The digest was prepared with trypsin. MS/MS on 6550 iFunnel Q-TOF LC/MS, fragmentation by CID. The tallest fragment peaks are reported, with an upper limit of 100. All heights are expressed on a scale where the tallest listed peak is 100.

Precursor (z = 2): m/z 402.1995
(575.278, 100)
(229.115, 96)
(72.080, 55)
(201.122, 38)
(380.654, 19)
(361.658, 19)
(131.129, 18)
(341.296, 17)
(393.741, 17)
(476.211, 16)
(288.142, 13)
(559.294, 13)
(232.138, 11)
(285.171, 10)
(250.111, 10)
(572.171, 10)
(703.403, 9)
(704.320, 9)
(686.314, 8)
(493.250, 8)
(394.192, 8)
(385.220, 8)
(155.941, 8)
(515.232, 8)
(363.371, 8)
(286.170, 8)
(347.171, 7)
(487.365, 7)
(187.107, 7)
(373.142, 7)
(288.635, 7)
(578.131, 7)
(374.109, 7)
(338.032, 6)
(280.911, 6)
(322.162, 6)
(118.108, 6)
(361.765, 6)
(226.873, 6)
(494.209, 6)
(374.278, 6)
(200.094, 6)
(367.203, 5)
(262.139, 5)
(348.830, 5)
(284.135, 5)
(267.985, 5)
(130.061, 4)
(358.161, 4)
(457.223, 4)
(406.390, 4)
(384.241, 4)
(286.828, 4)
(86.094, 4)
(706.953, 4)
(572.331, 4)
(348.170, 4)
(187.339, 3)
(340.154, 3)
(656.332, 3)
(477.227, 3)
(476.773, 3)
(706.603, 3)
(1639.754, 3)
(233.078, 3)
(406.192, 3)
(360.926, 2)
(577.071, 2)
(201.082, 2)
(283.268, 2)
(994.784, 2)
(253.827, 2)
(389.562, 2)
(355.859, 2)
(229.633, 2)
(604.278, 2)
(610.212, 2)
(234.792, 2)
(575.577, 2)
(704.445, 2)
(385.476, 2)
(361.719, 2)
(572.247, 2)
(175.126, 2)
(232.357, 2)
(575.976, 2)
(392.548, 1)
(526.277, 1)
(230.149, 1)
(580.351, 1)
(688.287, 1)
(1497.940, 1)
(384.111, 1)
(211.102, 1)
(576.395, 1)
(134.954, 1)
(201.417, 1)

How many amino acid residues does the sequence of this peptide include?
Its length is 7 residues.

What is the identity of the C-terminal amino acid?
It is arginine (R).

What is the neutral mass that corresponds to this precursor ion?
It comes to 802.384 Da, via (m/z − 1.00728) × 2.

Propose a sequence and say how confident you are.
VEVEDGR
Estimated confidence: 95%
Next best: none found

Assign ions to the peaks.
| m/z | ion |
|---|---|
| 72.080 | imm V |
| 201.122 | a2 |
| 229.115 | b2 |
| 232.138 | y2 |
| 288.142 | y5(2+) |
| 347.171 | y3 |
| 358.161 | EVE internal |
| 457.223 | b4 |
| 476.211 | y4 |
| 572.247 | b5 |
| 575.278 | y5 |
| 686.314 | y6-18 |
| 704.320 | y6 |

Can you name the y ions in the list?
y2, y3, y4, y5 and y6.

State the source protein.
SHSP domain-containing protein (L484_006032, W9QZV2, Morus notabilis), residues 68 to 74; number of other genes with the same peptide: 1.

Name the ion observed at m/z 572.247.
That peak, m/z 572.247, is b5: the first 5 residues (VEVED), charge 1+.